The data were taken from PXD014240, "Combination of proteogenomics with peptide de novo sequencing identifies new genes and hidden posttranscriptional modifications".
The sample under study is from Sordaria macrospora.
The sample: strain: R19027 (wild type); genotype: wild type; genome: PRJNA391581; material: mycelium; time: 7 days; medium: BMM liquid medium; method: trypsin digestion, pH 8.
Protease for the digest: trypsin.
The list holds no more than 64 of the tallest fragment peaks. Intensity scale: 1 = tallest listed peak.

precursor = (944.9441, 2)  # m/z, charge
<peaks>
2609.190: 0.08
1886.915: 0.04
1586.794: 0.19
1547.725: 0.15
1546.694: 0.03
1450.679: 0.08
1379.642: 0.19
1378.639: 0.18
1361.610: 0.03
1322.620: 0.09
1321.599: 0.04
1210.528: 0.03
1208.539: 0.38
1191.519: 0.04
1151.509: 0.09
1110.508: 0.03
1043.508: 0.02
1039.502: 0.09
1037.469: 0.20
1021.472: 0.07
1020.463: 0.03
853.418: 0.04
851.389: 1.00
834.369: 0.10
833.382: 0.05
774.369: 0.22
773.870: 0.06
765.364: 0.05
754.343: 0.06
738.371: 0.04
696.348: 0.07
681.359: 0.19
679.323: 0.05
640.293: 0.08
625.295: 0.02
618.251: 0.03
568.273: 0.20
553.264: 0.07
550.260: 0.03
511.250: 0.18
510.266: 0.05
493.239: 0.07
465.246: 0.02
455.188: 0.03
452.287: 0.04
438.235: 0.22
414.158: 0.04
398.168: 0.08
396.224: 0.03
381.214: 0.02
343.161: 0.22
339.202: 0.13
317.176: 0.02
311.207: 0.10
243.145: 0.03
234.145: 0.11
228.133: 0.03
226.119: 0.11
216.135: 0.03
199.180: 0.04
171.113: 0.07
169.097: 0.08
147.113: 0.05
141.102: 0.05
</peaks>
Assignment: IGGDPAGLGNWPNSDGFSK
Confidence: 99%
Chemical formula: C83H121N23O28; Theoretical neutral mass: 1887.8751 Da; Precursor error: -0.8 ppm; Explained intensity: 71%; Backbone bonds with an ion: 16 of 18; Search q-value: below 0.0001; Source protein: WSC domain-containing protein (SMACR_04850, A0A8S8ZXU5); Location: 874-892; Residues whose order the peaks leave open: I1-G2, P5-A6
Identified fragments: y8+ (851.389); y11+ (1208.539); b4+ (343.161); y4+ (438.235); b7+ (568.273); y9+ (1037.469); y13+ iso1 (1379.642); b8+ (681.359); y13+ (1378.639); b6+ (511.250); int PAGL (339.202); y2+ (234.145); int PAG (226.119); y8-NH3+ (834.369); y10+ (1151.509); y6+ (640.293); int PA (169.097); b11-NH3+ (1021.472); b6-H2O+ (493.239); y5+ (553.264); b2+ (171.113); y7+ (754.343); y15++ (773.870); y8-H2O+ (833.382); int PAGLGN (510.266); int PA-CO (141.102); y1+ (147.113); b9+ (738.371); b7-H2O+ (550.260); int PNSDGF (618.251); y2-H2O+ (216.135); b3+ (228.133); y13-NH3+ (1361.610); int PAGLG (396.224); y3+ (381.214)